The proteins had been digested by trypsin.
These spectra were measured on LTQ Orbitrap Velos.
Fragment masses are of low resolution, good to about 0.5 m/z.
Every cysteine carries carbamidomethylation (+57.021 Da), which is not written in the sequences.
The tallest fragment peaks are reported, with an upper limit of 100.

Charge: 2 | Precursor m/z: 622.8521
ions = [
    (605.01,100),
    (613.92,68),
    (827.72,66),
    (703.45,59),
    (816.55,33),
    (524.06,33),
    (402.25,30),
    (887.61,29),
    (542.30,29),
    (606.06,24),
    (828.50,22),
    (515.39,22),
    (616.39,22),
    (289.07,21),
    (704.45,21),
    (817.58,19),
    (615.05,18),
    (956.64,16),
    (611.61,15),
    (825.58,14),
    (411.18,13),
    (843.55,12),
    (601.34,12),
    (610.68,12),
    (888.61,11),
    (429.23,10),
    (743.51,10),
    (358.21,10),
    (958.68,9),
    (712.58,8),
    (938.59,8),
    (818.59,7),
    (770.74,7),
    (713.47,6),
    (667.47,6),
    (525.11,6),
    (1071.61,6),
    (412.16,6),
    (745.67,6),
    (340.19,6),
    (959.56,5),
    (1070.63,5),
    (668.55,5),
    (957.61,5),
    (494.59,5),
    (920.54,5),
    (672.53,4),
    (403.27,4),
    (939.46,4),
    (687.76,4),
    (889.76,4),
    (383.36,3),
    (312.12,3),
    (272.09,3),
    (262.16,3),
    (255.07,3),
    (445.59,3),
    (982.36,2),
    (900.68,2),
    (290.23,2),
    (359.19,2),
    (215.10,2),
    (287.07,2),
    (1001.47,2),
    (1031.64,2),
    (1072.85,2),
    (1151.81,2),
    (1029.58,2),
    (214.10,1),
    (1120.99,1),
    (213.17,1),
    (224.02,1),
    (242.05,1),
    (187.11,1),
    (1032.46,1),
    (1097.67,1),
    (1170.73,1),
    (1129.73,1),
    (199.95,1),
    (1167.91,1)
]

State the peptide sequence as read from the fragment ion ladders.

Precursor m/z 622.8521 at 2+ works out to 1243.690 Da neutral mass.

y ladder, read from the C-terminal end, beginning with water plus a proton (19.018):
y2 289.07: +270.05 = tentatively N + R, order unknown
y3 402.25: +113.18 = L/I
y4 515.39: +113.14 = L/I
y5 616.39: +101.00 = T
y6 703.45: +87.06 = S
y7 816.55: +113.10 = L/I
y8 887.61: +71.06 = A
y9 958.68: +71.07 = A
Last y -> MH+ (whole peptide): 286.02 = an unresolved gap

b-ion series, N-terminus onward, starting at 1.007 (a proton):
b? 358.21: +357.20 = an unresolved gap
b? 429.23: +71.02 = A
b? 542.30: +113.07 = L/I
b? 843.55: +301.25 = tentatively D + W, order unknown
b? 956.64: +113.09 = L/I
b? 1070.63: +113.99 = N
Going from the last b ion to the whole peptide (MH+ minus water): 156.06 = R

These singly charged ions give only part of the sequence: {286.02}AALSTLLNR. Leu and Ile weigh the same, so both are written L.

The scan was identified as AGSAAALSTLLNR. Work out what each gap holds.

286.02 = AGSA (calculated 286.128)
Its calculated mass is 1243.688 Da, and the precursor gives 1243.690.

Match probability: 0.99
Identified fragments:
  289.07 y2
  402.25 y3
  515.39 y4
  616.39 y5
  703.45 y6
  816.55 y7
  887.61 y8
  958.68 y9
  358.21 b5
  429.23 b6
  542.30 b7
  843.55 b10
  956.64 b11
  1070.63 b12
  272.09 y2-NH3
  340.19 b5-H2O
  411.18 b6-H2O
  825.58 b10-H2O
  938.59 b11-H2O
  601.34 a8
  613.92 precursor-H2O 2+
  359.19 b5 isotope
  403.27 y3 isotope
  704.45 y6 isotope
  817.58 y7 isotope
  888.61 y8 isotope
  939.46 b11-H2O isotope
  957.61 b11 isotope
  959.56 y9 isotope